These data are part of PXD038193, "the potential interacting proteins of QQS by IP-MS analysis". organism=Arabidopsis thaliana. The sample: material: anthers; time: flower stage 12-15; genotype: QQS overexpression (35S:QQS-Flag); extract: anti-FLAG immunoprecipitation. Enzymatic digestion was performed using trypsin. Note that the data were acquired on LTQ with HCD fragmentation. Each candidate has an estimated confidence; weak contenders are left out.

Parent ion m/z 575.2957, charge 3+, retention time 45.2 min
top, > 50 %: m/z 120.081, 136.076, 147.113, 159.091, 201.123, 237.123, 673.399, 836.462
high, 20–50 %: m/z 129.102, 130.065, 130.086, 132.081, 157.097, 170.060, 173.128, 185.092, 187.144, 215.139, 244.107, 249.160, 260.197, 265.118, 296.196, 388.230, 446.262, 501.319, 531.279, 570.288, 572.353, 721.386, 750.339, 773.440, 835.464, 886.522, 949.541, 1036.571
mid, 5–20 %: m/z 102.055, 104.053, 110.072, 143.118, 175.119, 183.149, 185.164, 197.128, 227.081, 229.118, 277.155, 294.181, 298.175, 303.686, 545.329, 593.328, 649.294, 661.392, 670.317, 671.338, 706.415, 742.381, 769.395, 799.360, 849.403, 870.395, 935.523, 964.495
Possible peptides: {"WGLVEGGHDIDVADLK": "secure, 99%"}
Modified residues: none; Formula: C77H118N20O25; Theoretical neutral mass: 1722.8577 Da; Mass error: +4.4 ppm; Share of listed intensity explained: 23%; Bond coverage: 8 of 15; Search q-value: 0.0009
What each peak is: {"159.091": "imm(W)", "147.113": "y(1)", "260.197": "y(2)", "129.102": "y(1)-H2O", "130.086": "y(1)-NH3", "446.262": "y(4)", "570.288": "y(11)++", "773.440": "y(7)", "244.107": "b(2)", "102.055": "imm(E)", "110.072": "imm(H)", "769.395": "y(15)++", "545.329": "y(5)"}